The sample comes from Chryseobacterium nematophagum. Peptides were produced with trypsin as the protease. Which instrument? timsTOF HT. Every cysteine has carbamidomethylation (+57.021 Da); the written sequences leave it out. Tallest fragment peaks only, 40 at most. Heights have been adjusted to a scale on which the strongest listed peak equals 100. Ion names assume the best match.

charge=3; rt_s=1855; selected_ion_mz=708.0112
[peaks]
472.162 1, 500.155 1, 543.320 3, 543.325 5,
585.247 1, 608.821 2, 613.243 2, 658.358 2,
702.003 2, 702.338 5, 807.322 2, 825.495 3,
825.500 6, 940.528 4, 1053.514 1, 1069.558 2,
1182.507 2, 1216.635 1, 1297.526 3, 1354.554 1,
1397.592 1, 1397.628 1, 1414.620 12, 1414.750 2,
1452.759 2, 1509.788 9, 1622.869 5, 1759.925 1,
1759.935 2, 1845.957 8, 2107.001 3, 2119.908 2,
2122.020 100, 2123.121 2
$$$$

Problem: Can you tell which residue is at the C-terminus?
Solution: R = arginine.

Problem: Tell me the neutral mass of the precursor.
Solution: 2121.012 Da [(m/z − 1.00728) × 3].

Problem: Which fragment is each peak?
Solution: 472.162 (a4) | 500.155 (b4) | 543.325 (y5) | 585.247 (a5) | 608.821 (y11 2+) | 613.243 (b5) | 658.358 (y12 2+) | 702.003 (precursor-H2O 3+) | 702.338 (precursor-NH3 3+) | 807.322 (b7) | 825.495 (y8) | 940.528 (y9) | 1069.558 (y10) | 1182.507 (b10) | 1216.635 (y11) | 1297.526 (b11) | 1354.554 (b12) | 1452.759 (y13) | 1509.788 (y14) | 1622.869 (y15) | 1759.925 (y16) | 2122.020 (precursor)

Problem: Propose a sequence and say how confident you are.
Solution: {"CDSHLGHVFEDGPKPTGLR": "very strong, 99%"}

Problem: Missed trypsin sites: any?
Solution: None were missed.